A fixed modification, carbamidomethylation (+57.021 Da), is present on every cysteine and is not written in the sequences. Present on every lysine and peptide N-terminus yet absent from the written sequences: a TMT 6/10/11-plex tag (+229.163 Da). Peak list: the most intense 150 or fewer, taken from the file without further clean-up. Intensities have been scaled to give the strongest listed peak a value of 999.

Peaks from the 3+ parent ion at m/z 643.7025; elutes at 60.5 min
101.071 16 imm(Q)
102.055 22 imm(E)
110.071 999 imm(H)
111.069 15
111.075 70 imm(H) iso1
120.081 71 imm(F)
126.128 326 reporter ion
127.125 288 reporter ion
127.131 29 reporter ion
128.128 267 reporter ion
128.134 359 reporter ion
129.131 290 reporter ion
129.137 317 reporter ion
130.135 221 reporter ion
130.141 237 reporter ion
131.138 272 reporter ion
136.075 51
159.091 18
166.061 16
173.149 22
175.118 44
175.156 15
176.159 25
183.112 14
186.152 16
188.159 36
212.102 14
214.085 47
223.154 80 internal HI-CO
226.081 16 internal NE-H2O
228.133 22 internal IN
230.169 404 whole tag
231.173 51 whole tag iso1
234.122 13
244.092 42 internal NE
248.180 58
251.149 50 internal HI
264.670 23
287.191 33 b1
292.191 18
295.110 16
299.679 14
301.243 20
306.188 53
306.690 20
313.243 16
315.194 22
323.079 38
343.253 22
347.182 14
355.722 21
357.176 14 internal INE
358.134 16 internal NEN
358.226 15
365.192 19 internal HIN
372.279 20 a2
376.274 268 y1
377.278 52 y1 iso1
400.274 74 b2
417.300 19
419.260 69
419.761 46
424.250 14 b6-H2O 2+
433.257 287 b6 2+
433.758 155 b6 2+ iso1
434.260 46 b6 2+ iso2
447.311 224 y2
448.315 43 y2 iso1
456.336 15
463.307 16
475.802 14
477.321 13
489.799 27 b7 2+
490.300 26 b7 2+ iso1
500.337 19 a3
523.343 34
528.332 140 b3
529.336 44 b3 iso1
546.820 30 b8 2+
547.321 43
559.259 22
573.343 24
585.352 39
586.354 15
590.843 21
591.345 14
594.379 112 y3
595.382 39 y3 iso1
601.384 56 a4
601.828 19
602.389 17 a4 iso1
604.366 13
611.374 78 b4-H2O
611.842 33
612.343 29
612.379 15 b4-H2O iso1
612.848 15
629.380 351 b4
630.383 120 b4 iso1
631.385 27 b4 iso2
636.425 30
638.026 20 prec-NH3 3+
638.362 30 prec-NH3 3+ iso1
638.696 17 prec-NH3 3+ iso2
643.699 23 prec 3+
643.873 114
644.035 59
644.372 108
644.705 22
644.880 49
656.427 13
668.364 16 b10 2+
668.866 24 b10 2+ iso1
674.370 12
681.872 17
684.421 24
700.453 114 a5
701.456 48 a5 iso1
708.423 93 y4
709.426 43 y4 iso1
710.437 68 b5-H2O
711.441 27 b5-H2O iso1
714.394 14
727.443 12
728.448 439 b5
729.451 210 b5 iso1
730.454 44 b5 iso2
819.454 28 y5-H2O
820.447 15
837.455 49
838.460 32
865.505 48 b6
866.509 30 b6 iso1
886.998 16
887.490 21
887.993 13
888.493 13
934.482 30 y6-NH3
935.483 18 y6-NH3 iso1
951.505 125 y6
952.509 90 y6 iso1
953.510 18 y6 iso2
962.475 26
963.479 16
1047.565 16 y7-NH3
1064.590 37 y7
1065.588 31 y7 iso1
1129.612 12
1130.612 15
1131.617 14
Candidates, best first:
* GLQTVHINENFAK, 0.99
Mods: only the fixed ones | Molecular formula: C81[13C]8H143N21[15N]2O24 | Precursor mass error: -1.5 ppm | Matched intensity: 81% | Bonds covered: 12 of 12 | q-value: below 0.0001 | Source protein: SNW domain-containing protein 1 (Snw1, Q9CSN1) | Position in protein: 274-286 | Protein's organism: Mus musculus

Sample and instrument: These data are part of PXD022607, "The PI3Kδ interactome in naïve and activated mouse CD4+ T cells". The biological source of the sample is Mus musculus. Sample details: material: CD4+ T cell blasts; extract: streptavidin affinity purification; mixed: p110δ-AviTag vs control pull-down, unstimulated vs TCR-stimulated. The protein sample was treated with trypsin for digestion. Setup: Q Exactive Plus, HCD.